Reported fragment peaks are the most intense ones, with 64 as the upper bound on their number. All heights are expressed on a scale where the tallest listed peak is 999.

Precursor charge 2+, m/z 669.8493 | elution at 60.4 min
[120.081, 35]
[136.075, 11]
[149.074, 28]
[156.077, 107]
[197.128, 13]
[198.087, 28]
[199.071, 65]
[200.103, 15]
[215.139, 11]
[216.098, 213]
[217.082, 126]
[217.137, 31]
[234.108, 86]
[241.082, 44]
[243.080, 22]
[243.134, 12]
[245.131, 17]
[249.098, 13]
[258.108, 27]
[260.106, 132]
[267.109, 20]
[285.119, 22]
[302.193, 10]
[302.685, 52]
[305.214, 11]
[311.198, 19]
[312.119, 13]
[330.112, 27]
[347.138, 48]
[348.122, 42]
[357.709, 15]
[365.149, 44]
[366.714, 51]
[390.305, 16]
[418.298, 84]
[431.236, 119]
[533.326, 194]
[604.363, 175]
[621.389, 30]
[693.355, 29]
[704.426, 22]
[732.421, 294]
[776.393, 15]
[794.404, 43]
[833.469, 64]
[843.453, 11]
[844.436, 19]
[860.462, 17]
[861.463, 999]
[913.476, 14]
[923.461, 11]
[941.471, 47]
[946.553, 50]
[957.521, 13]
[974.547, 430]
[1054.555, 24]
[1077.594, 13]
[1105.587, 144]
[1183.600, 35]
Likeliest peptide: [+304.2071]-IDAQEIMQS - confident, 99%
Mods: a TMTpro tag on the N-terminus
Molecular formula: C50[13C]7H96N12[15N]2O20S
Explained intensity: 77%
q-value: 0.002
Taxon: Mus musculus
Measured neutral mass: 1337.684 Da
Residues the ladder does not order: Q8-S9
Assignments:
[120.081, 35] (?)
[136.075, 11] (?)
[149.074, 28] (?)
[156.077, 107] (?)
[197.128, 13] (?)
[198.087, 28] (?)
[199.071, 65] (?)
[200.103, 15] (int AQ)
[215.139, 11] (int EI-CO)
[216.098, 213] (y2-H2O)
[217.082, 126] (y2-NH3)
[217.137, 31] (int IM-CO)
[234.108, 86] (y2)
[241.082, 44] (?)
[243.080, 22] (?)
[243.134, 12] (int EI)
[245.131, 17] (int IM)
[249.098, 13] (?)
[258.108, 27] (int QE)
[260.106, 132] (int MQ)
[267.109, 20] (?)
[285.119, 22] (?)
[302.193, 10] (?)
[302.685, 52] (?)
[305.214, 11] (tag ion)
[311.198, 19] (?)
[312.119, 13] (?)
[330.112, 27] (?)
[347.138, 48] (y3-H2O)
[348.122, 42] (y3-NH3)
[357.709, 15] (?)
[365.149, 44] (y3)
[366.714, 51] (?)
[390.305, 16] (a1)
[418.298, 84] (b1)
[431.236, 119] (?)
[533.326, 194] (b2)
[604.363, 175] (b3)
[621.389, 30] (?)
[693.355, 29] (?)
[704.426, 22] (a4)
[732.421, 294] (b4)
[776.393, 15] (?)
[794.404, 43] (?)
[833.469, 64] (a5)
[843.453, 11] (b5-H2O)
[844.436, 19] (b5-NH3)
[860.462, 17] (?)
[861.463, 999] (b5)
[913.476, 14] (?)
[923.461, 11] (?)
[941.471, 47] (?)
[946.553, 50] (a6)
[957.521, 13] (b6-NH3)
[974.547, 430] (b6)
[1054.555, 24] (?)
[1077.594, 13] (a7)
[1105.587, 144] (b7)
[1183.600, 35] (?)

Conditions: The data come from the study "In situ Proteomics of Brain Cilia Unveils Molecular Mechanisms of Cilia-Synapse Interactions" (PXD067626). The sample material stems from Mus musculus. Experimental condition: extract: streptavidin-enriched biotinylated proteins; fraction: fraction 3. The sample was digested using trypsin. Fragmented by HCD.